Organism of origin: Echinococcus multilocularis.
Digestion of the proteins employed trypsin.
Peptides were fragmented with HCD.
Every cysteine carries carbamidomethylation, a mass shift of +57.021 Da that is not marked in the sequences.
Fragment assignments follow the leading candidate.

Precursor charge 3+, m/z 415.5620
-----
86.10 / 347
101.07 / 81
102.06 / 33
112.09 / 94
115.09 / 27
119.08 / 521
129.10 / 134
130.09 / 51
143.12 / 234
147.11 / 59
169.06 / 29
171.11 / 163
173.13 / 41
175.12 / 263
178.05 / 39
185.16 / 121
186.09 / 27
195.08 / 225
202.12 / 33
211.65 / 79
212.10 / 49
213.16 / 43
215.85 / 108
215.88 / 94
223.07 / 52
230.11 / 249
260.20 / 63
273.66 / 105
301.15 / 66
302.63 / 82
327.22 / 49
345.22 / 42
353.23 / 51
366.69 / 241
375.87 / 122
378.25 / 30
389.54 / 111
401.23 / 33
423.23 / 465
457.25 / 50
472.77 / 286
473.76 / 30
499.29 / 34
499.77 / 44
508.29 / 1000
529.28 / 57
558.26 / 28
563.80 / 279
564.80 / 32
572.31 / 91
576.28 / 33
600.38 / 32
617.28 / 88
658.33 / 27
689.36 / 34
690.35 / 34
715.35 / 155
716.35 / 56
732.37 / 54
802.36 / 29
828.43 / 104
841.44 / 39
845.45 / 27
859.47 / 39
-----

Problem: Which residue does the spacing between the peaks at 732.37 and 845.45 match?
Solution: The gap equals 113.08 and corresponds to leucine or isoleucine (L/I), which has a residue mass of 113.08.

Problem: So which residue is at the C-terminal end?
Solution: Arginine, symbol R.

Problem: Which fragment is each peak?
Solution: 175.12 = y(1), 273.66 = y(4)^2+, 732.37 = y(6), 366.69 = y(6)^2+, 845.45 = y(7), 423.23 = y(7)^2+, 472.77 = y(8)^2+, 508.29 = y(9)^2+, 572.31 = y(10)^2+, 230.11 = b(2), 301.15 = b(3), 401.23 = y(3)-NH3, 529.28 = y(4)-NH3, 658.33 = y(5)-NH3, 715.35 = y(6)-NH3, 828.43 = y(7)-NH3, 499.77 = y(9)-NH3^2+, 563.80 = y(10)-NH3^2+, 212.10 = b(2)-H2O, 202.12 = a(2), 143.12 = int. AV-CO, 171.11 = int. AV, 185.16 = int. VL-CO, 213.16 = int. VL, 86.10 = immonium L/I, 101.07 = immonium Q, 102.06 = immonium E, 112.09 = immonium R-NH3

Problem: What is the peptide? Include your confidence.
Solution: TQAVLGEQSRR (99%)

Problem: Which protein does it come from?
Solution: 40S ribosomal protein S3 (EmuJ_001167300, A0A068XTZ1), residues 57 to 67.

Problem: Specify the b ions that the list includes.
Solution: b2 and b3.

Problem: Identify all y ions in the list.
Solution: y1, y4, y6, y7, y8, y9 and y10.

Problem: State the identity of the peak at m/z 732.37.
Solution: The ion y(6) gives the peak at m/z 732.37; it corresponds to the last 6 residues (GEQSRR), charge 1+.